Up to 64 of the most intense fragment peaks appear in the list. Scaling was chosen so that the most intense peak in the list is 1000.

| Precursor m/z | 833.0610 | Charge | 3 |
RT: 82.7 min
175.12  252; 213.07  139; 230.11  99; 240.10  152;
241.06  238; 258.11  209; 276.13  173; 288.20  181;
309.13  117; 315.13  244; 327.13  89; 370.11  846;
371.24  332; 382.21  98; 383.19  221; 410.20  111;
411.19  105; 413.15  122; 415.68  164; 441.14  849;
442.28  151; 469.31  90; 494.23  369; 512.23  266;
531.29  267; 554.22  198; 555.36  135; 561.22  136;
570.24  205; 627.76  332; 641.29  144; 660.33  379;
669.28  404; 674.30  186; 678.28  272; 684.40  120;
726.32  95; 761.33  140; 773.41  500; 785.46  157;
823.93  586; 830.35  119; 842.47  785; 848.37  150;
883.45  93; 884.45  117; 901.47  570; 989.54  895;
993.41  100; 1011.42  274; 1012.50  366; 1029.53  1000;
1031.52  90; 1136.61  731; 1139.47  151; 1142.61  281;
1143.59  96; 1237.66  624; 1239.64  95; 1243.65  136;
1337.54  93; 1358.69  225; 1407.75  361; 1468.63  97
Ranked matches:
1. H[+57.0215]NHDLSSYQDTIQQLENELR | very low, 35%
2. [+57.0215]-HNHDLSSYQDTIQQLENELR | very low, 30%
3. HNH[+57.0215]DLSSYQDTIQQLENELR | very low, 5%
4. none of these | very low, 30%
The fragments leave the site open.
Assignments for the leading candidate: y1 at 175.12 | y2 at 288.20 | b2 at 309.13 | b7-H2O^2 at 415.68 | y4 at 531.29 | b4 at 561.22 | b9^2 at 570.24 | b10^2 at 627.76 | y5 at 660.33 | b11-H2O^2 at 669.28 | b5 at 674.30 | b11^2 at 678.28 | b6 at 761.33 | y6 at 773.41 | b7-H2O at 830.35 | y7-H2O at 883.45 | y7-NH3 at 884.45 | y7 at 901.47 | b8-H2O at 993.41 | b8 at 1011.42 | y8-NH3 at 1012.50 | y8 at 1029.53 | b9 at 1139.47 | y9 at 1142.61 | y10 at 1243.65 | b11-H2O at 1337.54 | y11 at 1358.69 | b12 at 1468.63

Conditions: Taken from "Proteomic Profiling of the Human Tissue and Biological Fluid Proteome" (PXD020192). Taxonomy: Homo sapiens. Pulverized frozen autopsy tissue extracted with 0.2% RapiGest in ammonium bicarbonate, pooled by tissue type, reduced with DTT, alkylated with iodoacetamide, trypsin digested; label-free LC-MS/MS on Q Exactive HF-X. Recorded for this sample: material: medulla oblongata; clinical group: normal. Proteolysis was carried out with trypsin. Frag. method: HCD.